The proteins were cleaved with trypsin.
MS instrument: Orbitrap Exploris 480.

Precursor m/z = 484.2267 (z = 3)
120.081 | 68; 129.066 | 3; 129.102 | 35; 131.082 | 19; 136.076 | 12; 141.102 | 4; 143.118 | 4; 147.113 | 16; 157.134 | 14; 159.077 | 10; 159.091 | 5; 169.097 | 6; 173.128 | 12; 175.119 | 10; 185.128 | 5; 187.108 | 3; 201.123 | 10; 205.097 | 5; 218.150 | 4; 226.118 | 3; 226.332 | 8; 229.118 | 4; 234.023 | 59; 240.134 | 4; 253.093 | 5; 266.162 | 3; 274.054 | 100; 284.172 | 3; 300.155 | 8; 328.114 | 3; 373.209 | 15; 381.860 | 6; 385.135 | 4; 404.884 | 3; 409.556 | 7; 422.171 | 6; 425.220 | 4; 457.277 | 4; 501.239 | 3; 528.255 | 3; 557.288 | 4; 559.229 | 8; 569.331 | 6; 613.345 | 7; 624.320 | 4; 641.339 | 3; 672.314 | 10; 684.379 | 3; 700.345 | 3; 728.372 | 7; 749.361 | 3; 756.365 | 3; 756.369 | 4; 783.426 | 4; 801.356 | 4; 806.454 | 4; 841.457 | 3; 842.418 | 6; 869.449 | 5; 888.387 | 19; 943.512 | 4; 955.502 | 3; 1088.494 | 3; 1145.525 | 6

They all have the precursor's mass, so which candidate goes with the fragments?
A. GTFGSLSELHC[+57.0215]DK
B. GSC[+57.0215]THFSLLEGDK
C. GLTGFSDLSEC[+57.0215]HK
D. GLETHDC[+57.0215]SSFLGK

A
Per candidate, the matched b and y ions number 10 for A, 1 for B, 3 for C and 2 for D.

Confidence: 99%
Fragment ions:
120.081	immonium F
129.102	y1-H2O
131.082	a2
147.113	y1
159.077	b2
422.171	y3
501.239	y8++
559.229	y4
672.314	y5
801.356	y6
888.387	y7
1088.494	y9
1145.525	y10